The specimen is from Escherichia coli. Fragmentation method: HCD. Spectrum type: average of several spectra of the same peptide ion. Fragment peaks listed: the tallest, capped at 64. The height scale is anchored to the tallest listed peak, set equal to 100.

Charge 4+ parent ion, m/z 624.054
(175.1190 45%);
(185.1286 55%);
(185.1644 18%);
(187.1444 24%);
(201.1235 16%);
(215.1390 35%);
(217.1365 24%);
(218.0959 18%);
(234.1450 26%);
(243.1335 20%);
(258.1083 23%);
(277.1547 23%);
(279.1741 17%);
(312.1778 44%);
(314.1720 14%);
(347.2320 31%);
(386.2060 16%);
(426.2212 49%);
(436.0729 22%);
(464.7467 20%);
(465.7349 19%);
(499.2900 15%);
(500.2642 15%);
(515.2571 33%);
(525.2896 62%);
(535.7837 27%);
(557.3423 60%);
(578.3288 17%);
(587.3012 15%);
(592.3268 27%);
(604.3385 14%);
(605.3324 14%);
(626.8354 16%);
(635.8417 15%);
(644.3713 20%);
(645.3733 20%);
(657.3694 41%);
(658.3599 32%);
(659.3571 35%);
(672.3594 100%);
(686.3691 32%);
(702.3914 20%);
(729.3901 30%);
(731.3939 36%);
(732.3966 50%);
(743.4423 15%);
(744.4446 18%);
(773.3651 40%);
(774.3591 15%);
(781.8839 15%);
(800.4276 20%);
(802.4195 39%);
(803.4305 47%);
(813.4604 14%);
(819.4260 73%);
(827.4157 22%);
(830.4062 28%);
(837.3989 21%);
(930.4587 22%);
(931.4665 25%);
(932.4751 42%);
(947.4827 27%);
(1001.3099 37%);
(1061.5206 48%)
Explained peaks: 175.1190 (y1), 258.1083 (int DAA), 312.1778 (y2), 386.2060 (int KDAA), 426.2212 (y3), 464.7467 (b9(2+)), 500.2642 (b10(2+)), 515.2571 (b5), 525.2896 (y4), 535.7837 (b11(2+)), 592.3268 (b12(2+)), 626.8354 (b13-H2O(2+)), 635.8417 (b13(2+)), 672.3594 (y5), 773.3651 (b15(2+)), 774.3591 (y13-H2O(2+)), 813.4604 (b8), 819.4260 (y6)
Peptide call: RAASEAVKDAALSC[Carbamidomethyl]DQ[Deamidated]FFVNHR
Match probability: 0.95
Other contenders: RAASEAVKDAALSC[Carbamidomethyl]DQFFVN[Deamidated]HR (0.05)
Chemical formula: C106H165N33O35S
Calculated mass: 2492.1867 Da
Intensity explained: 34%
Bonds covered: 14 of 21
From protein: Small ribosomal subunit protein uS2 (rpsB, P0A7V0)
Residues: 74-95
Protein's organism: Escherichia coli